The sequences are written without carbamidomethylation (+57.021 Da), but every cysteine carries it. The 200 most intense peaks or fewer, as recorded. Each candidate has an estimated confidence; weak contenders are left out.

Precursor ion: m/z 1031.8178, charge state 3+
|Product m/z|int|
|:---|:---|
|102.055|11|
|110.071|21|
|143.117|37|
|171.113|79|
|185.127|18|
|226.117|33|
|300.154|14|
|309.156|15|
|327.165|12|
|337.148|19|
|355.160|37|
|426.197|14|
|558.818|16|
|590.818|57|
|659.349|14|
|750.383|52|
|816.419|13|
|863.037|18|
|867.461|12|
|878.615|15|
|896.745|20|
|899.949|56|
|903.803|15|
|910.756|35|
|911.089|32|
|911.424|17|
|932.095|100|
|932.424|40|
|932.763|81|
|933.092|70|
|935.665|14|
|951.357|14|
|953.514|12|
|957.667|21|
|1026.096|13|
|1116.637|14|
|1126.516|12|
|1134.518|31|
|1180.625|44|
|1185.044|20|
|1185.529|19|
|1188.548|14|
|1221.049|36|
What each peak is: [(932.10, "y27+++"), (932.76, "y27+++ iso2"), (171.11, "b2"), (933.09, "y27+++ iso3"), (590.82, "y10++"), (1180.63, "y10"), (932.42, "y27+++ iso1"), (355.16, "int AEPG"), (143.12, "a2"), (226.12, "int PGA"), (1134.52, "y21++"), (110.07, "imm H"), (1185.04, "y22++"), (185.13, "y1"), (558.82, "y10-CH4SO++"), (426.20, "int PGAEA"), (659.35, "y11++"), (300.15, "b3"), (1116.64, "y10-CH4SO"), (816.42, "y6"), (102.06, "imm E")]
Peptide: VAEPGAEATSSTGEESGSEHPPAVPM[+15.9949]HNK[+8.0142]R[+10.0083] (prob. 0.85)
PTMs: oxidation on M26, a heavy SILAC label on K29 and a heavy SILAC label on R30
Formula: C114[13C]12H199N33[15N]6O49S
Calculated mass: 3092.4224 Da
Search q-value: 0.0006
From protein: Ribosomal RNA processing protein 1 homolog B (RRP1B, Q14684)

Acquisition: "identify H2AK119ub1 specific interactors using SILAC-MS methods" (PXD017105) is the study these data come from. The sample originates from Homo sapiens. The study seeks nuclear proteins that bind specifically to nucleosomes carrying H2A lysine 119 monoubiquitination. Immobilised unmodified H2A or H2AK119ub1 mononucleosomes were incubated with SILAC light or heavy 293T nuclear extracts, and the pull-downs were combined and analysed in forward and label-swapped reverse experiments, each in duplicate. Conditions of this sample: strain: HEK293T; material: nuclear extract pull-down; extract: mononucleosome pull-down, in-gel digest; bait: H2AK119ub1 mononucleosome and unmodified H2A mononucleosome mixed. Digestion was done with trypsin. Fragmentation: HCD; instrument: Q Exactive.